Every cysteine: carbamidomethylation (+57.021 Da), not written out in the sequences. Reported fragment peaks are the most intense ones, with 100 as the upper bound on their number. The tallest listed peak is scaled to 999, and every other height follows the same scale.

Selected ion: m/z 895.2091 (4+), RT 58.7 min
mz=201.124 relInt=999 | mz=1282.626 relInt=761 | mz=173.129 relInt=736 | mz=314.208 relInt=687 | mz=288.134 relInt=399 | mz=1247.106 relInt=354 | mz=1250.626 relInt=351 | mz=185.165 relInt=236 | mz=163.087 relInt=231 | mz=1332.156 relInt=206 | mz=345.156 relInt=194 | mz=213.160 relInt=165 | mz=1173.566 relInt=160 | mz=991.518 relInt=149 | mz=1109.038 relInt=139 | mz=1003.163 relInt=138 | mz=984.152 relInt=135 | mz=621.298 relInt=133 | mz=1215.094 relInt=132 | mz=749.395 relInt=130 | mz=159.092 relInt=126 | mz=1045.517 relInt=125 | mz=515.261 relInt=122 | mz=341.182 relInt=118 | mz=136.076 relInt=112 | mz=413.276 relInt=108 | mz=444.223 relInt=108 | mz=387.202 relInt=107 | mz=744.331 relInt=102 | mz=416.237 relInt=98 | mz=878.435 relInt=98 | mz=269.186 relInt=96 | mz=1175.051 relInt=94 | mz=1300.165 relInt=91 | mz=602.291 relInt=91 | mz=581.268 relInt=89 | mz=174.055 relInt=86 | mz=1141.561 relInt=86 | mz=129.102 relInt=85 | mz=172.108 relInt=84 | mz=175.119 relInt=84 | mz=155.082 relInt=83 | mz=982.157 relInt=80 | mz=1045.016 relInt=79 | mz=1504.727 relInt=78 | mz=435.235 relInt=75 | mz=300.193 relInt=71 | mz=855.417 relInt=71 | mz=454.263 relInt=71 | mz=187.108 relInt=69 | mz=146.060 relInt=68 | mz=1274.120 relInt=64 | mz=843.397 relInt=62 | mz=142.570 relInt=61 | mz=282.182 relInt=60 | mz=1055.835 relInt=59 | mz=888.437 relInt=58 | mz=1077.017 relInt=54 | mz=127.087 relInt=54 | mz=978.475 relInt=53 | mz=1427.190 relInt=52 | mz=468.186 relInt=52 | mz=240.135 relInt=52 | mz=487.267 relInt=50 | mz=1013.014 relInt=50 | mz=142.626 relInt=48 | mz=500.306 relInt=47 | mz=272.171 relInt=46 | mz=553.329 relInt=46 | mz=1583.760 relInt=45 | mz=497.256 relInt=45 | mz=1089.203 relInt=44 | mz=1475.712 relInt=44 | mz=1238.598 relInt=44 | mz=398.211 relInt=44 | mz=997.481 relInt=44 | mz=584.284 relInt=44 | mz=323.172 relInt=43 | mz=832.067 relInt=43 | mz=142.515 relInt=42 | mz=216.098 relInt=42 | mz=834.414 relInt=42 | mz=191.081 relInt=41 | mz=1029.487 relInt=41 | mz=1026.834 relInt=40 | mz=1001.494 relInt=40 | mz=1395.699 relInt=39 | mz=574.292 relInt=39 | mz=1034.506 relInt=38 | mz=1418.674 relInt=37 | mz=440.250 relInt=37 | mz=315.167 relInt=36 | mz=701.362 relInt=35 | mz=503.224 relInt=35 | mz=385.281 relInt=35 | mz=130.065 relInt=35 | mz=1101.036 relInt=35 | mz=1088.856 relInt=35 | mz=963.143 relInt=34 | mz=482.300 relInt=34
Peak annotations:
127.087 → GP-CO internal
136.076 → immonium Y
155.082 → GP internal
159.092 → immonium W
173.129 → a2
175.119 → y1
185.165 → IV-CO internal
187.108 → VS internal
201.124 → b2
213.160 → IV internal
216.098 → QS internal
272.171 → y2
282.182 → IVS-H2O internal
288.134 → PW[Trp->Kynurenin] internal
300.193 → IVS internal
314.208 → b3
315.167 → EKG internal
345.156 → GPW[Trp->Kynurenin] internal
385.281 → a4
387.202 → PW[Trp->Kynurenin]V internal
413.276 → b4
435.235 → y3
444.223 → GPW[Trp->Kynurenin]V internal
482.300 → b5-H2O
487.267 → y8-H2O++
500.306 → b5
553.329 → b6-H2O
621.298 → y5
749.395 → y6
855.417 → y21+++
878.435 → y7
888.437 → y22+++
984.152 → y24+++
991.518 → y8
1001.494 → y16++
1003.163 → y25+++
1013.014 → y17-CH4SO++
1026.834 → y26+++
1045.016 → y17++
1045.517 → y17++ 13C
1055.835 → y27+++
1088.856 → y28+++
1109.038 → y18++
1141.561 → y19-CH4SO++
1173.566 → y19++
1215.094 → y20-CH4SO++
1238.598 → y20-NH3++
1247.106 → y20++
1274.120 → y21-NH3++
1282.626 → y21++
1332.156 → y22++
1418.674 → y23-NH3++
1427.190 → y23++
1475.712 → y24++
Ranked matches:
* SIIVSAGPW[Trp->Kynurenin]VAFEQSNFRGEM[Oxidation]FILEKGEYPR (0.90)
Modified residues: oxidation to kynurenine on W9 and oxidation on M21; Calculated mass: 3576.7711 Da; Mass error: +10.1 ppm; Bond coverage: 21 of 30; Organism: Homo sapiens; Observed mass: 3576.807 Da

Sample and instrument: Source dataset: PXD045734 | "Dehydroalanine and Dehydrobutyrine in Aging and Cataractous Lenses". Source species: Homo sapiens. The study quantifies dehydroalanine and dehydrobutyrine modifications on human lens proteins as a function of donor age and age-related nuclear cataract. Lenses from donors of different age groups, with or without cataract, were dissected into regions and fractionated by solubility before label-free proteomics. The sample: material: lens fiber cells; extract: urea-soluble fraction; lens region: inner nucleus. The protein sample was treated with trypsin for digestion. MS2 spectra: HCD, acquired on Q Exactive.